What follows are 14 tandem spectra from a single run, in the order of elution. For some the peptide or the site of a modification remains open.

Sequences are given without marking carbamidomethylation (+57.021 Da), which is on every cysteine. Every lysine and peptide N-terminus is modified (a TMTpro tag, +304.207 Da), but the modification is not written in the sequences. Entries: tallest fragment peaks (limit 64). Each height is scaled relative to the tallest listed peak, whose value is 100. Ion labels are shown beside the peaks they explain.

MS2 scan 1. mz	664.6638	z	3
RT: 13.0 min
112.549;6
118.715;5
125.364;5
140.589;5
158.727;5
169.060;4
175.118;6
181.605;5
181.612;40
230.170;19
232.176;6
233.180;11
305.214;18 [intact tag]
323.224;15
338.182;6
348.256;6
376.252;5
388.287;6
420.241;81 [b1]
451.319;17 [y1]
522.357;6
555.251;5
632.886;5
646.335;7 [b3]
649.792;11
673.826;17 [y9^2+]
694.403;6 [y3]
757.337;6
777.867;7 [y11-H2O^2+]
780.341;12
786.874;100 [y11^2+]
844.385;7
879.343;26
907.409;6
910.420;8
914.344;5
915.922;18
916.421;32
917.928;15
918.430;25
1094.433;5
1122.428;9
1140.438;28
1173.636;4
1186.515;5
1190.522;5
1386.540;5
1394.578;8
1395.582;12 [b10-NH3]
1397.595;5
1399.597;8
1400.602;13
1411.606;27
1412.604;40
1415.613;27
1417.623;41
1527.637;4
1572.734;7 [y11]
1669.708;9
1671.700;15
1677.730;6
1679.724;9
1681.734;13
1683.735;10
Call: DPESNINSDNEK plus a sodium ion in place of a proton (+21.982 Da), site not determined (fairly high)

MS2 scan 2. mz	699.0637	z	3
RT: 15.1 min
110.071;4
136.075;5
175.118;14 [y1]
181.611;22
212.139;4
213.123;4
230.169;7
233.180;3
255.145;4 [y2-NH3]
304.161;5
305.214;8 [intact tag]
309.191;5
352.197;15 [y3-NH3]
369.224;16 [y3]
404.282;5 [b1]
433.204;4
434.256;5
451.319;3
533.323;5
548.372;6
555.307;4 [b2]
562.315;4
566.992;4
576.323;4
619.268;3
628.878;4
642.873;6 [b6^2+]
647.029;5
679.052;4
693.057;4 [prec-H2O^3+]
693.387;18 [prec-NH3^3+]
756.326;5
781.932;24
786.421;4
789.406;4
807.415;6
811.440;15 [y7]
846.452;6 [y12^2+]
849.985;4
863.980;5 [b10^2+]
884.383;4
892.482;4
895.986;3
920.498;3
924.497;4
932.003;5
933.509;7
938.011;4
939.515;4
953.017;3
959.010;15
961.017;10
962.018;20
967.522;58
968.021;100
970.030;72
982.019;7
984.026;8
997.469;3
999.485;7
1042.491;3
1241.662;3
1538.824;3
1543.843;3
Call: VEAKPEVQSQPPR with a sodium ion in place of a proton (+21.982 Da) (unlocalised) (low)

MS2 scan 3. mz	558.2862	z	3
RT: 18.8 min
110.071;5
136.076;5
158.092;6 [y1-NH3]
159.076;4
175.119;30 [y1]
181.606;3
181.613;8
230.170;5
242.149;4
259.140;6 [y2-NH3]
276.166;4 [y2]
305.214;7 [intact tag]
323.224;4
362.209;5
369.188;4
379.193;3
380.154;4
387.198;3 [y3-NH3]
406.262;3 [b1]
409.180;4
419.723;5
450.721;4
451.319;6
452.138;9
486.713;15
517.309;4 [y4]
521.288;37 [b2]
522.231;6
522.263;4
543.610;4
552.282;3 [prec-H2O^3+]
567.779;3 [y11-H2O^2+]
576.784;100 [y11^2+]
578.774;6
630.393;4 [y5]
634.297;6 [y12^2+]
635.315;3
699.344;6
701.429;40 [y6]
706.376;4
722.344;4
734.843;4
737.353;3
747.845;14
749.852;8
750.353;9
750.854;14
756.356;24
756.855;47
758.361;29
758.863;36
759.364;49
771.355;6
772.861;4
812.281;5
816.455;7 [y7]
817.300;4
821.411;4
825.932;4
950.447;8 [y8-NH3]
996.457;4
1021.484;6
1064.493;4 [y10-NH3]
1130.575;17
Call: TDAGGEDAILQTR, carrying a sodium ion in place of a proton (+21.982 Da) at an undetermined site (fairly high)

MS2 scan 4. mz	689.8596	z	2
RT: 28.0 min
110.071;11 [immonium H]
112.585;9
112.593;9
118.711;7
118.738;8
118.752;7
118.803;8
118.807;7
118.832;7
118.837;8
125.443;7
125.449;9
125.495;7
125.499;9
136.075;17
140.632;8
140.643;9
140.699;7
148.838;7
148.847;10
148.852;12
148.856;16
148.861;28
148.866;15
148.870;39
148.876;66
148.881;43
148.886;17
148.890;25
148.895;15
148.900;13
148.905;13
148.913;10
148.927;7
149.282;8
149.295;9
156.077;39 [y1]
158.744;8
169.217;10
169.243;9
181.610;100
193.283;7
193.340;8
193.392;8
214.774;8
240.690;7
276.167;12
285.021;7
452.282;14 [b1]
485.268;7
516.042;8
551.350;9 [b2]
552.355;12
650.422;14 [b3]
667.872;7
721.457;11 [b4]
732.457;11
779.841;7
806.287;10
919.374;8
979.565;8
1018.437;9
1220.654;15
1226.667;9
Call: FVVAAGENMH (low)

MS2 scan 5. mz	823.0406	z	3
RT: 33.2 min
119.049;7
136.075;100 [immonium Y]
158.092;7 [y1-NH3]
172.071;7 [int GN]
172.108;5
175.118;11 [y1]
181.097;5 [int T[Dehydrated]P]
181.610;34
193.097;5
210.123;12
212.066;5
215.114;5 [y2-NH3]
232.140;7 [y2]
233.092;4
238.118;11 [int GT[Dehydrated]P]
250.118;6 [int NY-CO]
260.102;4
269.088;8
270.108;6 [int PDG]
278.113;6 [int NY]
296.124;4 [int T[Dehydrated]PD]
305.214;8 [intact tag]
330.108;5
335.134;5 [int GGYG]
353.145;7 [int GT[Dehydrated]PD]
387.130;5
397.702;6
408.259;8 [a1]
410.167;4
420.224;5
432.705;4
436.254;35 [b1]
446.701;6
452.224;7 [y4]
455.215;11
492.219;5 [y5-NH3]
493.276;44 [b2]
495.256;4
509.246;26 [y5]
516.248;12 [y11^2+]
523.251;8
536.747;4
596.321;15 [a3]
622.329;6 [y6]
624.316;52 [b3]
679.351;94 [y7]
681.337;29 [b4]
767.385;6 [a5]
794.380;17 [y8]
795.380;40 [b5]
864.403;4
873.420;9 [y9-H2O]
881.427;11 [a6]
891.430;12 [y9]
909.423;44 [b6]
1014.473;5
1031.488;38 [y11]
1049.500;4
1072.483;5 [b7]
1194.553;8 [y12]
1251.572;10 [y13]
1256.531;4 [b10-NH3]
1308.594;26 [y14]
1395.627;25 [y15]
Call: MGMGNNYSGGYGT[Dehydrated]PDGLGGYGR (fairly high)
Formula: C99[13C]7H156N28[15N]2O34S2; Order not shown by the fragments: G12-T13, G19-Y20

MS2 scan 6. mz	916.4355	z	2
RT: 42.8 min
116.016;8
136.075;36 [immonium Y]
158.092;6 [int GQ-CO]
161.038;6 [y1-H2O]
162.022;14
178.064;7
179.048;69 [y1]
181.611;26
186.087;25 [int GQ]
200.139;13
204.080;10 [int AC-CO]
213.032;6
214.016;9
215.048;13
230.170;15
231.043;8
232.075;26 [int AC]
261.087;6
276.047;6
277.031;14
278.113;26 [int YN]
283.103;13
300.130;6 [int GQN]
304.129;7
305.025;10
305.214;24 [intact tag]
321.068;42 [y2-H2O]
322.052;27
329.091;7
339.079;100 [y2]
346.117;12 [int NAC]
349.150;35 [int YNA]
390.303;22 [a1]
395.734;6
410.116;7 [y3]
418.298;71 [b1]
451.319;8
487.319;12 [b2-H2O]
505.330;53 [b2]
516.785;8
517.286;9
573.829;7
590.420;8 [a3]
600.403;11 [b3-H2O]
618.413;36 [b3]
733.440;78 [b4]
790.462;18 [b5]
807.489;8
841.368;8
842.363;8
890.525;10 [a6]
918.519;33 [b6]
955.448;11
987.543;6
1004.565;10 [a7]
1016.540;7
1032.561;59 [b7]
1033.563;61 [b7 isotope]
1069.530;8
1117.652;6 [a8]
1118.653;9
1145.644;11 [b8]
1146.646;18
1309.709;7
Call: LSLDGQNIYNACC (high)
Formula: C70[13C]7H123N19[15N]2O26S2; Termini: one end was not made by the enzyme; Order not shown by the fragments: Y9-N10

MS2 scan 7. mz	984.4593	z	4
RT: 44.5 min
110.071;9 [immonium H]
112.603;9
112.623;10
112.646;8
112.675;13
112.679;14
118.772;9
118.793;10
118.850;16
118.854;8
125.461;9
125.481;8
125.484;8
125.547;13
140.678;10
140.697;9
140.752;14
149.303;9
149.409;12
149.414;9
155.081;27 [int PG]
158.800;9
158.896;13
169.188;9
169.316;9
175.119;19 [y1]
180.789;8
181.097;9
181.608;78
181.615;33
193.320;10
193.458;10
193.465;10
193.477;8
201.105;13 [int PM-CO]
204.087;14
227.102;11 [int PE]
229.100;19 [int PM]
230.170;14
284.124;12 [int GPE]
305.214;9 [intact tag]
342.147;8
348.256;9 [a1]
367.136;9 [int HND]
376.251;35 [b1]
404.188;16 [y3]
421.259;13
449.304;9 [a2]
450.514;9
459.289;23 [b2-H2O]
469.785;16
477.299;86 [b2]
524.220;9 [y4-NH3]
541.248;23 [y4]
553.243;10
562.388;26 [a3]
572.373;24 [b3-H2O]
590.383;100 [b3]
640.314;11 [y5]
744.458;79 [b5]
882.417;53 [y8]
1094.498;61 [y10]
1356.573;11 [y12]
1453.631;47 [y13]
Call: ATIPGPPMGPGPAMGPEGAANM[Oxidation]GTPMMPDNGAVHNDR isolated at M+1 (very low) / ATIPGPPM[Oxidation]GPGPAMGPEGAANMGTPMMPDNGAVHNDR isolated at M+1 (very low) / ATIPGPPMGPGPAM[Oxidation]GPEGAANMGTPMMPDNGAVHNDR isolated at M+1 (very low)

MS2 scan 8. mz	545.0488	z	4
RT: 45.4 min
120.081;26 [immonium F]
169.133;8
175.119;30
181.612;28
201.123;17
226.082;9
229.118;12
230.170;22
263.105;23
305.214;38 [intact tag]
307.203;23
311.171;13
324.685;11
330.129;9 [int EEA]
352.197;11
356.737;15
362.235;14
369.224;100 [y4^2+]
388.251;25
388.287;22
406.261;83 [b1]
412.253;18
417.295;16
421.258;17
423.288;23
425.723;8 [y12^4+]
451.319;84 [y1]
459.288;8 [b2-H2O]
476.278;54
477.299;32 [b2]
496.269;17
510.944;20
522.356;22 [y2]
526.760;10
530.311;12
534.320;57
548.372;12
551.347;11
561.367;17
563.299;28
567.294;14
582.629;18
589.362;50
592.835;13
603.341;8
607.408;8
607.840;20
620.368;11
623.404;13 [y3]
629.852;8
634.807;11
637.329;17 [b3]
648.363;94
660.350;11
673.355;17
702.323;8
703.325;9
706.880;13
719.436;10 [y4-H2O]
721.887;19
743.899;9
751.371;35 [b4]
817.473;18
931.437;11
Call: TACNVEEAFINTAK isolated at M+1 (fairly high)
Formula: C82[13C]14H156N20[15N]4O30S; Order not shown by the fragments: V5-I10

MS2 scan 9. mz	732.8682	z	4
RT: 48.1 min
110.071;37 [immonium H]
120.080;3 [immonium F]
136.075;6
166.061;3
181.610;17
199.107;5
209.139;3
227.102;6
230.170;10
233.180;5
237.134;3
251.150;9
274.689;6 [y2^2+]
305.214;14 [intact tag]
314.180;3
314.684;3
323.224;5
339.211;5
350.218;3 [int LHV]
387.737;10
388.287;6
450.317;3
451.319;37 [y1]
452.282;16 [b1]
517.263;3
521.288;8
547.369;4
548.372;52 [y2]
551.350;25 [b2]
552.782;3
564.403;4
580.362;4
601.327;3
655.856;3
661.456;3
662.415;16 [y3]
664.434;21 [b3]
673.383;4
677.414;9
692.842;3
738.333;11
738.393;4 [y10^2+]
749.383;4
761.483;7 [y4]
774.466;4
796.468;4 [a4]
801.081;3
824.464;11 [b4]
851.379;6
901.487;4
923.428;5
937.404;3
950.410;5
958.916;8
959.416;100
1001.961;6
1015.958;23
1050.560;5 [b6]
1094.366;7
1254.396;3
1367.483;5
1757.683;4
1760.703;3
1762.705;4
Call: FVLCPECENPETDLHVNPK with a sodium ion in place of a proton (+21.982 Da); the site is not settled (fairly high)

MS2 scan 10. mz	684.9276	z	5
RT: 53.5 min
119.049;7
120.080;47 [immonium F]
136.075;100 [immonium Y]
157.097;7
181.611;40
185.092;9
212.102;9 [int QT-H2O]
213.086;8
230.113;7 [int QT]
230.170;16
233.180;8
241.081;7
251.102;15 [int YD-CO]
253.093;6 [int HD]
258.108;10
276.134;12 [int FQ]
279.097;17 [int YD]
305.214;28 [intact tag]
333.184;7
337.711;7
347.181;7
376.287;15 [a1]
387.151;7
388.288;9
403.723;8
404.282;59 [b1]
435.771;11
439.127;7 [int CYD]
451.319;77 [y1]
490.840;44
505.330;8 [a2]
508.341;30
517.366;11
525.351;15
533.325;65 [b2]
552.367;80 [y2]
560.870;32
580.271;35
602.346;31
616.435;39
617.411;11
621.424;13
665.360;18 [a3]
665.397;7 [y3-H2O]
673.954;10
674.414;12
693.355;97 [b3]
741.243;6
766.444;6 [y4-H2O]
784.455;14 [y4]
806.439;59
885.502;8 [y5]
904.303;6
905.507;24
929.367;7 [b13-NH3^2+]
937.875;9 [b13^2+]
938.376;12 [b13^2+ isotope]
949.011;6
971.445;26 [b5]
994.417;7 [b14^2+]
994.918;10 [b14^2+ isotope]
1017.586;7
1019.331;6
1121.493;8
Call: VECYDYDNDGSHDLIGTFQTTMTK isolated at M+2 (fairly high)
Formula: C135[13C]14H226N32[15N]4O51S2; Order not shown by the fragments: Y4-D5, Y6-D13, I15-Q19, T21-M22

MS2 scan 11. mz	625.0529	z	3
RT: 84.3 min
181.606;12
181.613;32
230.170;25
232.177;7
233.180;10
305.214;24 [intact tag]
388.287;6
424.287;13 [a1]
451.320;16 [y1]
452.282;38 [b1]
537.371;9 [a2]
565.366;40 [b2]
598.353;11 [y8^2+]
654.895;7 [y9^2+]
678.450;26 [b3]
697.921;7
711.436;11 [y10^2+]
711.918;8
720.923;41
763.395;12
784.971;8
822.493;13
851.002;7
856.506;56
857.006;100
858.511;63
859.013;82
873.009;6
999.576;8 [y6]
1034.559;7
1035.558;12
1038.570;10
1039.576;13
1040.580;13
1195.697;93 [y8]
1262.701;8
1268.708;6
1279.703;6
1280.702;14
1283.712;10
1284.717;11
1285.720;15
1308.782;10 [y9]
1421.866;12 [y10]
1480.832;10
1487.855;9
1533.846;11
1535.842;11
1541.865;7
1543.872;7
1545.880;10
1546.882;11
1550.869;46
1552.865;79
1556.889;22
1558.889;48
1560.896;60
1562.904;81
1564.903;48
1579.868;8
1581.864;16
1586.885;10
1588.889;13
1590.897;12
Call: FLIPVLNGLEK, carrying a sodium ion in place of a proton (+21.982 Da) at an undetermined site (fairly high)

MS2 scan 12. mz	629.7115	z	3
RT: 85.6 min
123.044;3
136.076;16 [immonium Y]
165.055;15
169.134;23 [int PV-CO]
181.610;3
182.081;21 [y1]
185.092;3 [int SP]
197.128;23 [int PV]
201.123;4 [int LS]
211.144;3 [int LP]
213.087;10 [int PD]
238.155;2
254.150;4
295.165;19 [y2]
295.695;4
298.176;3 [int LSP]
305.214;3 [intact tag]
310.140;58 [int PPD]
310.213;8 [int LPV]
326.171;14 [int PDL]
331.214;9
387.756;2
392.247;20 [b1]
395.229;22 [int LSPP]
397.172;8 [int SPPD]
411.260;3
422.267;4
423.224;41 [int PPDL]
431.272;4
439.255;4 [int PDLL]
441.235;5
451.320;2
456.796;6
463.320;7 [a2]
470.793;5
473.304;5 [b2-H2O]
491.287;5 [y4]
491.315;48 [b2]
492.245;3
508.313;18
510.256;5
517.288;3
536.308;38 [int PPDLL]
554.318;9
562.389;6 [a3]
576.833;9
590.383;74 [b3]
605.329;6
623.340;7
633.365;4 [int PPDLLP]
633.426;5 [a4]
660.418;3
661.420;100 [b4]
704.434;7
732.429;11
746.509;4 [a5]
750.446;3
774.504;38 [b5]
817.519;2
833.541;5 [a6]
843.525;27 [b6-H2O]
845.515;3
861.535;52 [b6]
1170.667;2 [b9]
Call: SVVALSPPDLLPVLY (high)
Formula: C84[13C]7H148N16[15N]2O24; Termini: one end was not made by the enzyme; Order not shown by the fragments: P7-D9, P12-V13

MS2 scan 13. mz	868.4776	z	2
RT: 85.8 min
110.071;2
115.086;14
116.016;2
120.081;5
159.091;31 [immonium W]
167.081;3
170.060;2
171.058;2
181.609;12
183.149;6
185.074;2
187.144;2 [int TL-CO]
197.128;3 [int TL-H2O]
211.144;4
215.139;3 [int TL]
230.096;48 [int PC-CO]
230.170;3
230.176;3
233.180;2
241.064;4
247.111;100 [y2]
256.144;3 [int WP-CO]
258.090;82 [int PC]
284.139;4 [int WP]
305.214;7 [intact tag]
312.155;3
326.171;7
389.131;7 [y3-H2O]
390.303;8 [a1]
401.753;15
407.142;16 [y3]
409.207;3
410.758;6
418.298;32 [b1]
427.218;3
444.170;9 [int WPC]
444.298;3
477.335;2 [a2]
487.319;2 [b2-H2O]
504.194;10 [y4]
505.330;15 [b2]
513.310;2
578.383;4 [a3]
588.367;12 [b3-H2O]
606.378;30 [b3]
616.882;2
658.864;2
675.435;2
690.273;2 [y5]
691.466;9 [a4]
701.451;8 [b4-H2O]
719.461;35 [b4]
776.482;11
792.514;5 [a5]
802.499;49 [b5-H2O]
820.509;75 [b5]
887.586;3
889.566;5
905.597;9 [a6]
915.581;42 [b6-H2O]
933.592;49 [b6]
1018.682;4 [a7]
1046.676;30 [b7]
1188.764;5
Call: LSTLTLLWPCPM (high)
Formula: C74[13C]7H131N15[15N]2O20S2; Termini: one end was not made by the enzyme; Order not shown by the fragments: P11-M12

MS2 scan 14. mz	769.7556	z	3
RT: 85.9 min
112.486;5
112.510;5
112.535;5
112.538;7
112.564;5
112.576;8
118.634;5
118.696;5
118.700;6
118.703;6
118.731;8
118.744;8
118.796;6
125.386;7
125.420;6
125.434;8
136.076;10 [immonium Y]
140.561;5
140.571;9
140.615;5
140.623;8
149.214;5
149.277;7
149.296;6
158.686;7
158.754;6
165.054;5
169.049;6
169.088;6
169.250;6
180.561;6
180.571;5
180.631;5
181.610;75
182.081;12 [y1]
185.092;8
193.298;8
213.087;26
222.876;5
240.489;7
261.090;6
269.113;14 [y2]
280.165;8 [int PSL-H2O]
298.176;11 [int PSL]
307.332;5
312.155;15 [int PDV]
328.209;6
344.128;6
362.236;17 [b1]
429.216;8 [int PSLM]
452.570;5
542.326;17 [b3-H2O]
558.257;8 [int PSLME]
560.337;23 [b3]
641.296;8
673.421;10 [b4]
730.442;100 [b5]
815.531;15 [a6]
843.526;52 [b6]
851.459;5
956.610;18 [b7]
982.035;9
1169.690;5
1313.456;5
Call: GPTLGLLPDVPSLMETLSY (fairly high)
Formula: C99[13C]7H172N20[15N]2O32S; Termini: one end was not made by the enzyme; Order not shown by the fragments: P2-T3, P8-L17

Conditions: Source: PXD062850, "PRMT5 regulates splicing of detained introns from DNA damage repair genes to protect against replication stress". The sample was obtained from Homo sapiens. Sample conditions: material: Merkel cell carcinoma cells. The proteins had been digested by trypsin. These are HCD spectra acquired on Orbitrap Eclipse.